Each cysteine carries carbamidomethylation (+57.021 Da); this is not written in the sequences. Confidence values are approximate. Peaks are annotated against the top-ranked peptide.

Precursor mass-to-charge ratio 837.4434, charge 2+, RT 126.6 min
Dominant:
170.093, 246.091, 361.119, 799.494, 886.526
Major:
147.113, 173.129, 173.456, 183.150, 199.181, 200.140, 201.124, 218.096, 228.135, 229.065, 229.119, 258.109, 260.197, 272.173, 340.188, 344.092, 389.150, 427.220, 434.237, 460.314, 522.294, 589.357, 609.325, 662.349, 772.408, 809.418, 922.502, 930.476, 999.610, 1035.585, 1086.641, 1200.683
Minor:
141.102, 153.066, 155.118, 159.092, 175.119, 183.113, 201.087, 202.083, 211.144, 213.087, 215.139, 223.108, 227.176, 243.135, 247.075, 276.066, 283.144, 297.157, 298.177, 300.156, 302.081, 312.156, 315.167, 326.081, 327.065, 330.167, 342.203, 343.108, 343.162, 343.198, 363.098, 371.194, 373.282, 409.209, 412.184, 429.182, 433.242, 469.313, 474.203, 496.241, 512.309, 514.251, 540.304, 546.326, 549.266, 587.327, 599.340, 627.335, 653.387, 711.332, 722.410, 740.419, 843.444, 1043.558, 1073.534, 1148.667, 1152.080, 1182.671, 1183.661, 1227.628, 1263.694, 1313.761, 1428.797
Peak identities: [(147.113, "y1"), (260.197, "y2"), (373.282, "y3"), (460.314, "y4"), (589.357, "y5"), (799.494, "y7"), (886.526, "y8"), (999.610, "y9"), (1086.641, "y10"), (1200.683, "y11"), (1313.761, "y12"), (1428.797, "y13"), (246.091, "b2"), (361.119, "b3"), (474.203, "b4"), (1182.671, "y11-18"), (1183.661, "y11-17"), (229.065, "b2-17"), (343.108, "b3-18"), (344.092, "b3-17"), (218.096, "a2"), (297.157, "internal-LNS-18"), (298.177, "internal-LSP"), (312.156, "internal-LES-18"), (315.167, "internal-LNS"), (330.167, "internal-LES"), (340.188, "internal-PLE"), (343.162, "internal-DLN"), (427.220, "internal-SPLE"), (540.304, "internal-PLESL"), (653.387, "internal-PLESLL")]
Candidate: NMDLNSLSPLESLLK
Estimated probability: 0.50
Alternative assignments: NMDLNSISPLESLLK - 0.50
The I/L forms fit the peaks equally well.

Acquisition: The sample derives from Fusobacterium nucleatum subsp. nucleatum ATCC 23726. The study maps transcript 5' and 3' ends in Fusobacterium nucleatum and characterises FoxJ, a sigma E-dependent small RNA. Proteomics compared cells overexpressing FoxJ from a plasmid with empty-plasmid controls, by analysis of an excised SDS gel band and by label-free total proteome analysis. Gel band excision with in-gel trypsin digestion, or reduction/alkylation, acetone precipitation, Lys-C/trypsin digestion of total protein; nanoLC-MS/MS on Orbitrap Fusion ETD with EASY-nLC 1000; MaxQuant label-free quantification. Recorded for this sample: strain: ATCC 23726; material: cells; genome: NZ_CP028109.1. Protease used: trypsin. Instrument used: Orbitrap Fusion. Fragmentation used: HCD.